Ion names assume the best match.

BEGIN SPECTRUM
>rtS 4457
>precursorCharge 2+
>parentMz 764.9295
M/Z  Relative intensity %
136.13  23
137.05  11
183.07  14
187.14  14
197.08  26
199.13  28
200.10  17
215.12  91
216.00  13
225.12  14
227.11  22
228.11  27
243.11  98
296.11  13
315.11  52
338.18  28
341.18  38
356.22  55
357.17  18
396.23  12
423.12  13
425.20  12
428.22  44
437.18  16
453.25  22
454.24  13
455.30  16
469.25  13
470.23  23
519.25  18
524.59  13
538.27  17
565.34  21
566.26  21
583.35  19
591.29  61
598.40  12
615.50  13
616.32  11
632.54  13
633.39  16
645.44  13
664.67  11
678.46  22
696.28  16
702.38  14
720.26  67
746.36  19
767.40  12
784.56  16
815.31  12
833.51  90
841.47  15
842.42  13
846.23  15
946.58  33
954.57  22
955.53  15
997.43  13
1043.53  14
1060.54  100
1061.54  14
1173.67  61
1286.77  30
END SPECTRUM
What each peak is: immonium Y at 136.13, a2 at 215.12, b2-H2O at 225.12, b2 at 243.11, y2 at 315.11, b3-H2O at 338.18, b3 at 356.22, b3 isotope at 357.17, y3 at 428.22, b4 at 469.25, b5-H2O at 565.34, b5-NH3 at 566.26, b5 at 583.35, y4 at 591.29, b6-H2O at 678.46, b6 at 696.28, y5 at 720.26, y6 at 833.51, y7 at 946.58, y8-NH3 at 1043.53, y8 at 1060.54, y8 isotope at 1061.54, y9 at 1173.67, y10 at 1286.77
Matches: {"ELLLNLIEYLC[+57.0215]K[+8.0142]": 0.99}
Modifications: carbamidomethylation on C11 and a heavy SILAC label on K12 | Formula: C64[13C]6H117N13[15N]2O20S | Calculated monoisotopic mass: 1527.8462 Da | Precursor error: -1.1 ppm | Intensity explained: 61% | Backbone bonds with an ion: 9 of 11 | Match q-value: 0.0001 | Protein's organism: Homo sapiens | Observed mass: 1527.844 Da

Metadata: The origin of the sample is Homo sapiens. Recorded for this sample: strain: HEK293 Flp-In T-REx; material: whole cell lysate; medium: SILAC DMEM high glucose with 10% dialyzed FBS; time: 72 h after siRNA transfection; silac mix: TRABD siRNA versus non-targeting siRNA. The sample was digested using trypsin. Instrument = Orbitrap Ascend; fragmentation = HCD. MS2 resolution: low (0.5 m/z tolerance).